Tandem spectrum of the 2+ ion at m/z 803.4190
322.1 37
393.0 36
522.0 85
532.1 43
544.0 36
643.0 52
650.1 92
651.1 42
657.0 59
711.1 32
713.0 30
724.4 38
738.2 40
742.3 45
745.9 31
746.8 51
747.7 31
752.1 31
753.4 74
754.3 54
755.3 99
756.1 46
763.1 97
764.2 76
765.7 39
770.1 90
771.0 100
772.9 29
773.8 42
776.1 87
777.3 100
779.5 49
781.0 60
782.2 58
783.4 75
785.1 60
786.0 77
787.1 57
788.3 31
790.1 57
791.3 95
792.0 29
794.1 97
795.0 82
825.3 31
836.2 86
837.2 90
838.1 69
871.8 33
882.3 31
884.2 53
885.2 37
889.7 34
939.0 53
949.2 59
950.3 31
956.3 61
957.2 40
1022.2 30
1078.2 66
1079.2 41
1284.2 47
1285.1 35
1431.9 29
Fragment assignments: {"322.1": "y2", "393.0": "y3", "522.0": "y4", "650.1": "y5", "836.2": "y6", "949.2": "y7", "1078.2": "y8", "746.8": "y12^2", "657.0": "b6", "770.1": "b7", "956.3": "b8", "794.1": "prec-H2O^2", "651.1": "y5+i", "950.3": "y7+i", "957.2": "b8+i", "1079.2": "y8+i"}
Sequence: IATELELWQEAFR
Probability: 0.99
Elemental formula: C74H112N18O22; Calculated monoisotopic mass: 1604.8199 Da; Precursor error: +2.2 ppm; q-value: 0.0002; Measured neutral mass: 1604.823 Da

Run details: Peptides were generated by digestion with trypsin. Fragmentation method: CID. Low-resolution MS/MS; allow 0.5 m/z on fragment masses.